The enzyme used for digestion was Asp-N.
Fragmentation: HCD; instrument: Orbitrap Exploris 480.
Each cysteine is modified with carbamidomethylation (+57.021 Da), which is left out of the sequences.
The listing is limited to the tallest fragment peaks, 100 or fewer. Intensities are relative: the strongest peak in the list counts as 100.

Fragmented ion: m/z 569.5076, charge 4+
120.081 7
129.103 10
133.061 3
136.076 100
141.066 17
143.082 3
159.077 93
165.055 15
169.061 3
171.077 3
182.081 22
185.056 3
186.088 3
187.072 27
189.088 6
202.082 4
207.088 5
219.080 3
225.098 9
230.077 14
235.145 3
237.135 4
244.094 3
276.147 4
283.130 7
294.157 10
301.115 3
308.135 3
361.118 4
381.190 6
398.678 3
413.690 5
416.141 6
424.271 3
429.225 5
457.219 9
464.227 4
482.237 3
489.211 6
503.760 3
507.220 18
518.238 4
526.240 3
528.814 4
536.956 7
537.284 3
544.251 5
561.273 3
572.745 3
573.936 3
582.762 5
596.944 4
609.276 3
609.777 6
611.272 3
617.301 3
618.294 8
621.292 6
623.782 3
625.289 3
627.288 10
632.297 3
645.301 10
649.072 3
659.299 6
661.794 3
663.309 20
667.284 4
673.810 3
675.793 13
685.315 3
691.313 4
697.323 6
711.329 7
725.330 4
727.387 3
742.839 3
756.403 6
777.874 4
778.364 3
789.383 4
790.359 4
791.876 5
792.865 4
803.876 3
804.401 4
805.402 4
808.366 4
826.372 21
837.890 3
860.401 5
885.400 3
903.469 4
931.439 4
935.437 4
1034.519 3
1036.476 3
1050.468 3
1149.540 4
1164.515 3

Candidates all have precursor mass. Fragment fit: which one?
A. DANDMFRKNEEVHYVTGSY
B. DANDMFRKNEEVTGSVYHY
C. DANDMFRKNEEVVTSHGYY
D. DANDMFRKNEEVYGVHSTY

Option D. Matches (b and y ions) = 9 for A, 9 for B, 10 for C and 12 for D.

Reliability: 99%
Fragment annotation: Imm-Y (136.076), a2 (159.077), b2 (187.072), y1 (182.081), y7 (826.372), y6 (663.309), y4 (507.220), internal ND (230.077), b11(2+) (675.793), internal GVH (294.157), y6-H2O (645.301), internal YGVH (457.219), internal HS (225.098), y2 (283.130), Imm-F (120.081), internal ST (189.088), internal GVHS (381.190), b4 (416.141), y4-H2O (489.211), internal HS-H2O (207.088), y7(2+) (413.690), internal ND-CO (202.082), internal NDM (361.118), internal VH (237.135), b12(2+) (725.330), b11-NH3(2+) (667.284), y7-H2O (808.366), b10(2+) (611.272), b3 (301.115), y9-H2O (1036.476), internal AN (186.088), b2-H2O (169.061), internal NE (244.094), internal ST-H2O (171.077)